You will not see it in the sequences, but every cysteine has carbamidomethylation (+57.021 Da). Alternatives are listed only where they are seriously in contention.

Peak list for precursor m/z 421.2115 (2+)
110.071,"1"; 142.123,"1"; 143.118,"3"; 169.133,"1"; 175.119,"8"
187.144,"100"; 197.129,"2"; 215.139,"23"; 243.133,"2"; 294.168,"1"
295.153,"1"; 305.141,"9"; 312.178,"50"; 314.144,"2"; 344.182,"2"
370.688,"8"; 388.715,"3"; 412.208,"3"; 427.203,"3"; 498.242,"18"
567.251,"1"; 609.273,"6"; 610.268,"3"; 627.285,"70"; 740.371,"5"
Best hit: TLEADHR
ID confidence: 99%
Formula: C34H56N12O13
Theoretical neutral mass: 840.4090 Da
Mass error: -0.6 ppm
Explained intensity: 96%
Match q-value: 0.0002
Precursor neutral mass: 840.408 Da
Stretches of unproven order: none
Matched peaks:
110.071,"1" (immonium H); 142.123,"1" (?); 143.118,"3" (?); 169.133,"1" (?); 175.119,"8" (y1)
187.144,"100" (a2); 197.129,"2" (b2-H2O); 215.139,"23" (b2); 243.133,"2" (int(LE)); 294.168,"1" (y2-H2O)
295.153,"1" (y2-NH3); 305.141,"9" (y5-H2O 2+); 312.178,"50" (y2); 314.144,"2" (y5 2+); 344.182,"2" (b3)
370.688,"8" (y6 2+); 388.715,"3" (?); 412.208,"3" (parent-H2O 2+); 427.203,"3" (y3); 498.242,"18" (y4)
567.251,"1" (?); 609.273,"6" (y5-H2O); 610.268,"3" (?); 627.285,"70" (y5); 740.371,"5" (y6)

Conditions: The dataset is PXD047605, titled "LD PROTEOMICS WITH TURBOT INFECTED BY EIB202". organism=Scophthalmus maximus. Digestion was done with trypsin. The fragmentation method was HCD, and the measurements were made on Q Exactive HF.